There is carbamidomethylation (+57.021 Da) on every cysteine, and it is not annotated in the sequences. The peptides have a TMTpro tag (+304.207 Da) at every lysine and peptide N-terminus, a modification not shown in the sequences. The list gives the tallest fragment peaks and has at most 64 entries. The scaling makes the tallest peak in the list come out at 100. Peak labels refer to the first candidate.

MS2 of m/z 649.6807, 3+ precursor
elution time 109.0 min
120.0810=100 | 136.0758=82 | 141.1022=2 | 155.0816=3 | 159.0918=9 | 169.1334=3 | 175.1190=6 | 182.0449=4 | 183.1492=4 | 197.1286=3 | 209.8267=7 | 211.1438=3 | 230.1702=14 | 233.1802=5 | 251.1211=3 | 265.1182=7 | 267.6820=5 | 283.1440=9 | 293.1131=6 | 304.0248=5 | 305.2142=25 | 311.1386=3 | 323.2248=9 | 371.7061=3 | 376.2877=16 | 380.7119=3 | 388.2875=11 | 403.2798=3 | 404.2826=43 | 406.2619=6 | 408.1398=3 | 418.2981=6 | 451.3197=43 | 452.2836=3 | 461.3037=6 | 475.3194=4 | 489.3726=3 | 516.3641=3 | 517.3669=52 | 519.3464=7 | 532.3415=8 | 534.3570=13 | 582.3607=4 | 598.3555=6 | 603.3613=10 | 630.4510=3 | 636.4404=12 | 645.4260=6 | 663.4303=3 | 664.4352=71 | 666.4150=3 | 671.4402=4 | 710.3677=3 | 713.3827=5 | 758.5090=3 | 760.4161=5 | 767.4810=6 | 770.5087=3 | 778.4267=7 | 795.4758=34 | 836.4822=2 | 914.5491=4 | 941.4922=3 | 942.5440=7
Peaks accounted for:
451.3197,y1 +K
598.3555,y2 +M[+15.9949]
713.3827,y3 +D
404.2826,b1 +V
517.3669,b2 +L
664.4352,b3 +F
795.4758,b4 +M
942.5440,b5 +F
534.3570,y2-CH4SO
778.4267,y4-CH4SO
941.4922,y5-CH4SO
376.2877,a1
489.3726,a2
636.4404,a3
767.4810,a4
914.5491,a5
265.1182,internal YE-CO
283.1440,internal FY-CO
293.1131,internal YE
311.1386,internal FY
408.1398,internal YED
120.0810,immonium F
136.0758,immonium Y
305.2142,cleaved tag
Proposed peptides:
* VLFMFYEDM[+15.9949]K (confident, 99%)
Modifications: oxidation on M9
Elemental formula: C79[13C]14H141N13[15N]4O23S2
Calculated monoisotopic mass: 1946.0179 Da
Precursor mass error: +1.2 ppm
Bond coverage: 8 of 9
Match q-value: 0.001
Neutral mass: 1946.020 Da
Order taken from the database: Y6-E7

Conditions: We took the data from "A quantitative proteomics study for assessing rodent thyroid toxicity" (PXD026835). The biological source of the sample is Rattus norvegicus. Experimental condition: strain: Wistar (RjHan:WI), male; material: liver; fraction: 1. The peptides come from proteins digested with trypsin. The mass spectrometer used was Q Exactive HF, with HCD as the fragmentation method.